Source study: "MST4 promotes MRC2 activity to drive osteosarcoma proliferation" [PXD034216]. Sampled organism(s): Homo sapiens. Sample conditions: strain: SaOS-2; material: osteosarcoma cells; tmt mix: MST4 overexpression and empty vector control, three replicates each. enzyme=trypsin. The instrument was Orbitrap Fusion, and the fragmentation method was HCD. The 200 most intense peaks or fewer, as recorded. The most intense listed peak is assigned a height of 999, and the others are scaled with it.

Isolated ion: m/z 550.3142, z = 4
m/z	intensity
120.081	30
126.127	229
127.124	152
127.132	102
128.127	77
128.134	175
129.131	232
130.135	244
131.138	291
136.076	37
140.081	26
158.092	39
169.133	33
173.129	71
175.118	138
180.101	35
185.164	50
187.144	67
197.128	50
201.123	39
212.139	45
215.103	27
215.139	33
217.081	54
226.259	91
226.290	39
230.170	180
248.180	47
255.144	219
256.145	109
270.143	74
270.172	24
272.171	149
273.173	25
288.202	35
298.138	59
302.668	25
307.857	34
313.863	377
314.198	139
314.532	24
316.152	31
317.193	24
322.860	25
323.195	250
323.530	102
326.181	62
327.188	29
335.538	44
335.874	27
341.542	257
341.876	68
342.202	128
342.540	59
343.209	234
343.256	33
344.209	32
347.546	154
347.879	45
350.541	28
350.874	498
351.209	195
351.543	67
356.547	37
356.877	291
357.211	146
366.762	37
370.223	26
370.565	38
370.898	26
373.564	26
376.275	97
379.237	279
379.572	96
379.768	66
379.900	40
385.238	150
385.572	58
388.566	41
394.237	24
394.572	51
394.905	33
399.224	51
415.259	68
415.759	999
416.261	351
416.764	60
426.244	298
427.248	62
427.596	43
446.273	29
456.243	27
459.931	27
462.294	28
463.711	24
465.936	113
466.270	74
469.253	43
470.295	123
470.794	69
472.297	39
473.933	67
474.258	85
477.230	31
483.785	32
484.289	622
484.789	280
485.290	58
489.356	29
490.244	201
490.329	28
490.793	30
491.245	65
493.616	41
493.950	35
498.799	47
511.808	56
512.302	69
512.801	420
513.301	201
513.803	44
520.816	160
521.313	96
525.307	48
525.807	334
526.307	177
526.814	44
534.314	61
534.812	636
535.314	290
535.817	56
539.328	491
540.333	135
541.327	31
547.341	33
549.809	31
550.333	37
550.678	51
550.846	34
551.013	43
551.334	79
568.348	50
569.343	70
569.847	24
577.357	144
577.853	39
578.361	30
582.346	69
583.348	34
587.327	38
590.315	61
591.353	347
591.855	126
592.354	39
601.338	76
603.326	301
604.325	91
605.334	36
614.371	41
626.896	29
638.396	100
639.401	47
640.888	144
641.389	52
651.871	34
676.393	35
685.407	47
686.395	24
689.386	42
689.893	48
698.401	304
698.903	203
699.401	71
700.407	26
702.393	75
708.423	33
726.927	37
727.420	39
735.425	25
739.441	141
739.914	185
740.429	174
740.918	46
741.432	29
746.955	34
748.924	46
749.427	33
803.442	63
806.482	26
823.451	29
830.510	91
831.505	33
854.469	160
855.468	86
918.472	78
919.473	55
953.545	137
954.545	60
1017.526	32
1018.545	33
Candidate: [TMT6plex]-K[TMT6plex]QDHTIVDTVLM[Oxidation]APR
Conf.: high
Close rivals: none
Mods: a TMT 6/10/11-plex tag on the N-terminus, a TMT 6/10/11-plex tag on K1 and oxidation on M12
Theoretical neutral mass: 2197.2295 Da
Mass error: -0.8 ppm
From protein: Integrin beta-4 (ITGB4, P16144)
Protein positions: 878-892
Protein's organism: Homo sapiens
Measured neutral mass: 2197.228 Da
Identified fragments:
175.118: y1
272.171: y2
343.209: y3
490.244: y4
603.326: y5
702.393: y6
803.442: y7
918.472: y8
830.510: b3
415.759: b3++
484.289: b4++
323.195: b4+++
534.812: b5++
356.877: b5+++
591.353: b6++
394.572: b6+++
640.888: b7++
427.596: b7+++
698.401: b8++
465.936: b8+++
748.924: b9++
158.092: y1-NH3
255.144: y2-NH3
326.181: y3-NH3
426.244: y4-CH4SO
539.328: y5-CH4SO
638.396: y6-CH4SO
739.441: y7-CH4SO
854.469: y8-CH4SO
525.807: b5-H2O++
582.346: b6-H2O++
689.893: b8-NH3++
739.914: b9-H2O++
534.314: p-CH4SO++++
173.129: TV-CO internal
187.144: TI-CO internal
197.128: TI-H2O internal
201.123: TV internal
215.103: VD internal
215.139: TI internal
217.081: DT internal
298.138: VDT-H2O internal
316.152: VDT internal
230.170: tag ion
126.127: reporter
127.124: reporter
127.132: reporter
128.127: reporter
128.134: reporter
129.131: reporter
130.135: reporter
131.138: reporter
273.173: y2 isotope
323.530: b4+++ isotope
327.188: y3-NH3 isotope
344.209: y3 isotope
357.211: b5+++ isotope
394.905: b6+++ isotope
416.261: b3++ isotope
416.764: b3++ 2nd isotope
427.248: y4-CH4SO isotope
466.270: b8+++ isotope
484.789: b4++ isotope
485.290: b4++ 2nd isotope
491.245: y4 isotope
526.307: b5-H2O++ isotope
526.814: b5-H2O++ 2nd isotope
535.314: b5++ isotope
535.817: b5++ 2nd isotope
540.333: y5-CH4SO isotope
591.855: b6++ isotope
592.354: b6++ 2nd isotope
604.325: y5 isotope
605.334: y5 2nd isotope
639.401: y6-CH4SO isotope
641.389: b7++ isotope
698.903: b8++ isotope
699.401: b8++ 2nd isotope
749.427: b9++ isotope
855.468: y8-CH4SO isotope
919.473: y8 isotope